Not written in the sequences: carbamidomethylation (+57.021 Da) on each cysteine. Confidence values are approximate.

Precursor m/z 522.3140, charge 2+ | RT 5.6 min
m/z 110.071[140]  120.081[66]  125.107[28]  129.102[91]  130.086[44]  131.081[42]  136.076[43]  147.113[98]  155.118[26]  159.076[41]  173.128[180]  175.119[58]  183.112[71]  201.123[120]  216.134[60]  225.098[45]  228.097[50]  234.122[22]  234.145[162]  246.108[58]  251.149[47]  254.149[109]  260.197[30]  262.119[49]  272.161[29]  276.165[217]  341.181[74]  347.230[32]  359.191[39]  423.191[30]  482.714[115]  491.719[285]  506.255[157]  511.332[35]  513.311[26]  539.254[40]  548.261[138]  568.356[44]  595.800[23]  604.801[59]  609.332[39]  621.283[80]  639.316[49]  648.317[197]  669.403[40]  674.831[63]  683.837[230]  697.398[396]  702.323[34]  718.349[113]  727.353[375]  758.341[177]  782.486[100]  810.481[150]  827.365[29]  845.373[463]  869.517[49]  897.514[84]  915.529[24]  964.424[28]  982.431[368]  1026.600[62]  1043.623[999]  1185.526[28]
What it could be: {"RQIIGEISK": 0.99}
PTMs: none | Chemical formula: C45H82N14O14 | Calculated monoisotopic mass: 1042.6135 Da | Share of listed intensity explained: 36% | Cleavages seen: 5 of 8 | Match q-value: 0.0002 | Observed mass: 1042.613 Da
Ions assigned:
147.113  y1
234.145  y2
347.230  y3
511.332  b4
568.356  b5
697.398  b6
810.481  b7
897.514  b8
129.102  y1-H2O
130.086  y1-NH3
216.134  y2-H2O
276.165  b5-NH3(2+)
669.403  a6
782.486  a7
869.517  a8
513.311  p-H2O(2+)
1043.623  p

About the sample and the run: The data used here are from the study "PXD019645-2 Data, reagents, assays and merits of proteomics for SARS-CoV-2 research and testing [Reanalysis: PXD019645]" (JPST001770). Digested with trypsin. The data come from Orbitrap Fusion Lumos.